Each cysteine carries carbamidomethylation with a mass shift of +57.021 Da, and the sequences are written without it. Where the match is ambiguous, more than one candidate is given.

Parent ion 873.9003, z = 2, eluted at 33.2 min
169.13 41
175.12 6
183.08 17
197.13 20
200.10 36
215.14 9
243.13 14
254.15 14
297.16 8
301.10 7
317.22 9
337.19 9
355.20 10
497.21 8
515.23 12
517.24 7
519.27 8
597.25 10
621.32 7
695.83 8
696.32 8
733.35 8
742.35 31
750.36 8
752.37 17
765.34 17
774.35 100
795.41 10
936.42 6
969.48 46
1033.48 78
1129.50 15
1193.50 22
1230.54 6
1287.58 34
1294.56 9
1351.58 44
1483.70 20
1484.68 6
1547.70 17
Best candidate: AQPVGTCPGEEWM[+15.9949]IR
Posterior probability: 99%
Mods: oxidation on M13
Elemental formula: C74H115N21O24S2
Precursor mass error: -0.3 ppm
Share of listed intensity explained: 84%
Bond coverage: 10 of 14
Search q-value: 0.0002
Observed mass: 1745.786 Da
Stretches of unproven order: A1-Q2, G9-E10, W12-I14
Marked peaks:
m/z 169.13: internal-PV-CO
m/z 175.12: y1
m/z 183.08: b2-NH3
m/z 197.13: internal-PV
m/z 200.10: b2
m/z 254.15: internal-PVG
m/z 297.16: b3
m/z 355.20: internal-PVGT
m/z 515.23: internal-PVGTC
m/z 517.24: y8++
m/z 597.25: y9++
m/z 621.32: y4
m/z 742.35: y13-CH4SO++
m/z 750.36: y5
m/z 765.34: y13-H2O++
m/z 774.35: y13++
m/z 936.42: y7
m/z 969.48: y8-CH4SO
m/z 1033.48: y8
m/z 1129.50: y9-CH4SO
m/z 1193.50: y9
m/z 1230.54: y10-CH4SO
m/z 1287.58: y11-CH4SO
m/z 1294.56: y10
m/z 1351.58: y11
m/z 1483.70: y13-CH4SO
m/z 1547.70: y13

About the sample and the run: Experimental condition: run type: standard; material: synthetic tryptic peptide pool. Instrument used: Orbitrap Fusion ETD. Fragmentation used: HCD. Origin: chemical peptide synthesis.